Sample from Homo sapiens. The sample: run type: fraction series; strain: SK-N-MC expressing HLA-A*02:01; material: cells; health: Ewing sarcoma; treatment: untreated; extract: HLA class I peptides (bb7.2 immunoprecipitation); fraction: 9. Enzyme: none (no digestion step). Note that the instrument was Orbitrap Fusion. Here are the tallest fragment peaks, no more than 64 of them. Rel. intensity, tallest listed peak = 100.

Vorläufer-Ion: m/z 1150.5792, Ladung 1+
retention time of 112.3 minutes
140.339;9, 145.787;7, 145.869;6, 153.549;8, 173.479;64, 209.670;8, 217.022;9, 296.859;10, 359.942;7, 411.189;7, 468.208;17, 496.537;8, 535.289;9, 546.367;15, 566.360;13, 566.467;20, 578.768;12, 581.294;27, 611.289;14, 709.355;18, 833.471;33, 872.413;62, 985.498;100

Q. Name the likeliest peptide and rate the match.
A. [-17.0265]-QLADGLQYIF
Estimated probability: 99%
Could also be: nothing close

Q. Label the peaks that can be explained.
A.
  985.498 b9
  872.413 b8
  581.294 b6
  709.355 b7
  468.208 b5
  411.189 b4

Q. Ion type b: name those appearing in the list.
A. b4, b5, b6, b7, b8 and b9.

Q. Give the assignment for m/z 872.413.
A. m/z 872.413 is labelled b8, which refers to the first 8 residues (QLADGLQY), charge 1+.

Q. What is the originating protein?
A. Pre-mRNA-processing-splicing factor 8 (PRPF8, Q6P2Q9), residues 573 to 582.